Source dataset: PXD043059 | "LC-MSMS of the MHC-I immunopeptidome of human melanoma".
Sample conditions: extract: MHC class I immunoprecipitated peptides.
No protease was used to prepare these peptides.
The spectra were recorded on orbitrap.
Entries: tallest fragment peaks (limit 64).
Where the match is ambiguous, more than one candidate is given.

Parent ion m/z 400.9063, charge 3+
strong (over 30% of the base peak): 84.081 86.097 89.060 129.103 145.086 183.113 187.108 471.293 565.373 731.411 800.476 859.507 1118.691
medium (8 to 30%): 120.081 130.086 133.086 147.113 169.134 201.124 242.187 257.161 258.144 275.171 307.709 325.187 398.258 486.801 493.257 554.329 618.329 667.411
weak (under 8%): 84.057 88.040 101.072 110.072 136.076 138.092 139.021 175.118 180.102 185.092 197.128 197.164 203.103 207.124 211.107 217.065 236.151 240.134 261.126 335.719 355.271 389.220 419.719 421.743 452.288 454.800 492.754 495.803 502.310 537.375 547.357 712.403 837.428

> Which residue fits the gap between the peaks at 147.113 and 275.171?
The distance between the peaks is 128.058, which fits the residue mass of glutamine (Q), 128.059.

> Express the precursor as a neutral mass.
Result 1199.697 Da; calc: (m/z − 1.00728) × 3.

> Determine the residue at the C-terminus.
That is lysine (K).

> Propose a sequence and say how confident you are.
EVLKIM(ox)PVQK [firm, 99%]

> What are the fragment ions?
{"147.113": "y1+ +K", "275.171": "y2+ +Q", "138.092": "y2++", "471.293": "y4+ +PV", "236.151": "y4++", "618.329": "y5+ +M(ox)", "731.411": "y6+ +I", "859.507": "y7+ +K", "486.801": "y8++ +L", "129.103": "y1-H2O+", "130.086": "y1-NH3+", "257.161": "y2-H2O+", "258.144": "y2-NH3+", "554.329": "y5-CH4SO+", "667.411": "y6-CH4SO+", "421.743": "y7-NH3++", "454.800": "y8-CH4SO++", "211.107": "b2-H2O+", "452.288": "b4-H2O+", "565.373": "b5-H2O+", "712.403": "b6-H2O+", "201.124": "a2+", "325.187": "int(PVQ)", "355.271": "int(LKI)", "389.220": "int(KIM(ox))", "502.310": "int(LKIM(ox))", "84.081": "imm K-NH3", "86.097": "imm L/I", "101.072": "imm Q"}

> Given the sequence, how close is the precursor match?
By calculation the m/z is 400.9055, which means an error of +1.9 ppm.

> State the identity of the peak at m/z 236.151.
m/z 236.151 is y4++: the last 4 residues (PVQK), charge 2+.